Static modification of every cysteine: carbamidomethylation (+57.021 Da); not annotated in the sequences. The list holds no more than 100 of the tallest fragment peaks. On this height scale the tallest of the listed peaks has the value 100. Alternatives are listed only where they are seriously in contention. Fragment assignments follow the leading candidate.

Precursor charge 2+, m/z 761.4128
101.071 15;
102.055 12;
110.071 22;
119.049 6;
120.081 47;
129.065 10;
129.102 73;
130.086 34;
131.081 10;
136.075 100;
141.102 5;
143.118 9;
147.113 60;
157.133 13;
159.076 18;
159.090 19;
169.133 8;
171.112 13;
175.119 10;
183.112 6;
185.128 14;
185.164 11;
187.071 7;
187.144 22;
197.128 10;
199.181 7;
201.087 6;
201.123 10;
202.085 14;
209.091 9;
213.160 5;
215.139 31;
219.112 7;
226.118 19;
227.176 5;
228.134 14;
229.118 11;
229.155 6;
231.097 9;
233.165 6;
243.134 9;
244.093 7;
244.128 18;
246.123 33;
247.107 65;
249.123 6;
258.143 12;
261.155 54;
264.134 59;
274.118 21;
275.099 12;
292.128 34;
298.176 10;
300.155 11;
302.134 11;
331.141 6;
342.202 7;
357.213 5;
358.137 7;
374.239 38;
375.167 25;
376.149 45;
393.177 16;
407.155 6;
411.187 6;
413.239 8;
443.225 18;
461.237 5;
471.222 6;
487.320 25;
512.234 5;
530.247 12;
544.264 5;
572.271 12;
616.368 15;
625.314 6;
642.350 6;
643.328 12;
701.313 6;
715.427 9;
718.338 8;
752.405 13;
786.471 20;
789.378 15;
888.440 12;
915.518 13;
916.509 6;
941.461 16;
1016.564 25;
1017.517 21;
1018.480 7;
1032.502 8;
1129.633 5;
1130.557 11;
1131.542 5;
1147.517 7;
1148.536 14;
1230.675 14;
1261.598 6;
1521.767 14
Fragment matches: {"147.113": "y1 +K", "261.155": "y2 +N", "374.239": "y3 +L", "487.320": "y4 +I", "616.368": "y5 +E", "715.427": "y6 +V", "786.471": "y7 +A", "915.518": "y8 +E", "1016.564": "y9 +T", "1129.633": "y10 +L", "1230.675": "y11 +T", "292.128": "b2 +QY", "393.177": "b3 +T", "129.102": "y1-H2O", "130.086": "y1-NH3", "244.128": "y2-NH3", "357.213": "y3-NH3", "274.118": "b2-H2O", "275.099": "b2-NH3", "375.167": "b3-H2O", "376.149": "b3-NH3", "718.338": "b6-H2O", "789.378": "b7-H2O", "888.440": "b8-H2O", "1018.480": "b9-NH3", "1130.557": "b10-H2O", "1131.542": "b10-NH3", "101.071": "a1", "264.134": "a2", "752.405": "parent-H2O(2+)", "143.118": "int AV-CO", "171.112": "int AV", "187.144": "int TL-CO", "197.128": "int TL-H2O", "199.181": "int IL-CO", "201.087": "int EA", "201.123": "int VE-CO", "215.139": "int TL", "227.176": "int IL", "228.134": "int LN", "229.118": "int VE", "231.097": "int TE", "243.134": "int EI", "300.155": "int EAV", "302.134": "int TEA", "342.202": "int VEI", "413.239": "int AVEI", "102.055": "imm E", "136.075": "imm Y"}
Assignment: QYTLTEAVEILNK
Probability: 0.99
Bonds covered: 11 of 12
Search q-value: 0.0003
Observed mass: 1520.811 Da

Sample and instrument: Proteins were digested with trypsin. The instrument was Q Exactive. Fragments with a clear isotope pattern were recalculated as singly charged ions.